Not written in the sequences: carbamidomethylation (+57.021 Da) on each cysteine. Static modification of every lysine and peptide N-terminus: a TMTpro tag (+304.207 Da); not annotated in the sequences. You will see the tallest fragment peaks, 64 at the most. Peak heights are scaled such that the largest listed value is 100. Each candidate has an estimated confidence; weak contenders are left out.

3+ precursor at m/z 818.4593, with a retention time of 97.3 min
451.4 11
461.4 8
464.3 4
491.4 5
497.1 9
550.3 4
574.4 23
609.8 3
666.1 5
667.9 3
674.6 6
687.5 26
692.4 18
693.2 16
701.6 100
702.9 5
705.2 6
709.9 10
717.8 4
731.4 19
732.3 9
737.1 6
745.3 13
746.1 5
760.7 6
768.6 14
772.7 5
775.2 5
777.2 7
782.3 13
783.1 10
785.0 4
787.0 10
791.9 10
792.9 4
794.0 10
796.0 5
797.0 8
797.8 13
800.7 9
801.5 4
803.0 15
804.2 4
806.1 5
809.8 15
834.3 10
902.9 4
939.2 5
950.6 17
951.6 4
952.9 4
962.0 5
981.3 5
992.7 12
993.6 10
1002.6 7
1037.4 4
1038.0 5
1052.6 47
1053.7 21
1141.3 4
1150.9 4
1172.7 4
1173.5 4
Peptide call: AEISEFAPPNTPVVM[Oxidation]VK (0.99)
Modified residues: oxidation on M15
Monoisotopic mass: 2452.3533 Da
Error: +1.1 ppm
Share of listed intensity explained: 42%
Backbone bonds with an ion: 6 of 16
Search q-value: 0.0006
Organism: Homo sapiens
Precursor neutral mass: 2452.356 Da
Order not fixed by the main ion series: A1-E5, P8-T11, P12-M15
Fragment ions:
451.4	y(1)
497.1	y(6)++
550.3	y(2)
687.5	b(4)-H2O
692.4	y(10)-H2O++
701.6	y(10)++
731.4	b(11)++
737.1	y(11)++
834.3	b(5)
992.7	y(6)
1052.6	b(7)
1053.7	b(7) isotope

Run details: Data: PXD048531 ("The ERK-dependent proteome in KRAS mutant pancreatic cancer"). The sample analysed here came from Homo sapiens. Sample conditions: material: cultured cells; health: pancreatic ductal adenocarcinoma (KRAS mutant); extract: total peptides (global proteome); multiplexed conditions: SCH772984 1 uM vs vehicle (DMSO), 1 h and 24 h; fraction: 8. The protease here was trypsin. Spectra were acquired by CID fragmentation; the instrument was Orbitrap Fusion Lumos. Fragment m/z values are accurate only to about 0.5.